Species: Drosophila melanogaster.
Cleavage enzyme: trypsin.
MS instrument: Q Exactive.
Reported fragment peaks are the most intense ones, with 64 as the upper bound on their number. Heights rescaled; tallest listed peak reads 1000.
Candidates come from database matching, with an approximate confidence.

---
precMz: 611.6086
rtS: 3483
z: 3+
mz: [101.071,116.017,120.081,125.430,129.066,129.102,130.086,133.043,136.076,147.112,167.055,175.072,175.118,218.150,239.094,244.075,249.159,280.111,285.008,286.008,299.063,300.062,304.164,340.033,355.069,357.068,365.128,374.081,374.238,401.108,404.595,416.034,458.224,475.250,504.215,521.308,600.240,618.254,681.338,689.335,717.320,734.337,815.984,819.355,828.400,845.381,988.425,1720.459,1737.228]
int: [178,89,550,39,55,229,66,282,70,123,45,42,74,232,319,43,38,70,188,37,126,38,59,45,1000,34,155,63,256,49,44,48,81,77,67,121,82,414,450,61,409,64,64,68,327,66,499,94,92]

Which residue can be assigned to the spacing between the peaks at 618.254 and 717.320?
The residue mass of valine (V) is 99.068, which matches the gap of 99.066.

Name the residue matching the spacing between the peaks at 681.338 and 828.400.
The distance between the peaks is 147.062, which fits the residue mass of phenylalanine (F), 147.068.

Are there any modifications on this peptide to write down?
Yes, list carbamidomethylation on C5, carbamidomethylation on C8 and carbamidomethylation on C10.

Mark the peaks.
m/z 147.11: y1 +K
m/z 218.15: y2 +A
m/z 374.24: y4 +GV
m/z 521.31: y5 +F
m/z 681.34: y6 +C[+57.0215]
m/z 828.40: y7 +F
m/z 458.22: b4
m/z 618.25: b5 +C[+57.0215]
m/z 717.32: b6 +V
m/z 845.38: b7 +Q
m/z 129.10: y1-H2O
m/z 130.09: y1-NH3
m/z 600.24: b5-H2O
m/z 304.16: int(FGV)
m/z 365.13: int(C[+57.0215]FG)
m/z 101.07: imm. Q
m/z 120.08: imm. F
m/z 133.04: imm. C(cam)

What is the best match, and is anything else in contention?
KAEEC[+57.0215]VQC[+57.0215]FC[+57.0215]FGVAK
Certainty: firm
Competing matches: none

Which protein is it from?
Terribly reduced optic lobes, isoform BD (trol, A0ACD4DAU3), residues 1668 to 1682.